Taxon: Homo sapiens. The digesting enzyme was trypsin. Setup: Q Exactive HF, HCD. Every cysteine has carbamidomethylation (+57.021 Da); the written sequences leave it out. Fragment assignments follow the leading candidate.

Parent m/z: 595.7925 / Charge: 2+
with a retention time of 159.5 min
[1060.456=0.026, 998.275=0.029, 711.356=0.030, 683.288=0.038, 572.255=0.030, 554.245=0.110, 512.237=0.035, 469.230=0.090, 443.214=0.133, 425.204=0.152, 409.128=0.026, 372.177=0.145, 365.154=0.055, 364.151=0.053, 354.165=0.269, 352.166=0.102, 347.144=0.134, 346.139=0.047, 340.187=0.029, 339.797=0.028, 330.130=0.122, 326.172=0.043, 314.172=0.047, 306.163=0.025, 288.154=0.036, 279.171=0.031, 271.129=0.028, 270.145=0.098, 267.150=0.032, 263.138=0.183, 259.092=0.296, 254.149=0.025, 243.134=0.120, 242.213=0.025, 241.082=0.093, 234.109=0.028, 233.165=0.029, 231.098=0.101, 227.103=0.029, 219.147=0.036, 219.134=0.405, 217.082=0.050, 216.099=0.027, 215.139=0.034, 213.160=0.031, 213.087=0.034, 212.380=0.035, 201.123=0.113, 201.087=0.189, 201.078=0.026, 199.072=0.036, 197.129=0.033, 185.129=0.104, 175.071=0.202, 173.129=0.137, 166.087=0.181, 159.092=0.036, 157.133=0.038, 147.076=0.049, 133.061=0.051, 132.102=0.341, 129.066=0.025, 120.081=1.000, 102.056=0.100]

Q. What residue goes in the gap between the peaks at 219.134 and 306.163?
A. The two peaks differ by 87.029; this matches serine (S), residue mass 87.032.

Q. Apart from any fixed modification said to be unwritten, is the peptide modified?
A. No, there is none to report.

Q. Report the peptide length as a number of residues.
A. Number of residues: 11.

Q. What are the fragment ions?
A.
132.102 y1
219.134 y2
306.163 y3
259.092 b2
372.177 b3
443.214 b4
572.255 b5
201.123 y2-H2O
288.154 y3-H2O
241.082 b2-H2O
354.165 b3-H2O
425.204 b4-H2O
554.245 b5-H2O
683.288 b6-H2O
102.056 a1
231.098 a2
314.172 internal ELA
330.130 internal AEE

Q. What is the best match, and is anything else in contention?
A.
1) EELAEELASSL (0.99)

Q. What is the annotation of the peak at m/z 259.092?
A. mz=259.092; ion=b2; description=the first 2 residues (EE), charge 1+

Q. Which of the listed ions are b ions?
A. b2, b3, b4 and b5.

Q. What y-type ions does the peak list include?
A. y1, y2 and y3.

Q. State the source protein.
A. Myosin-11 (MYH11, P35749), residues 1711 to 1721.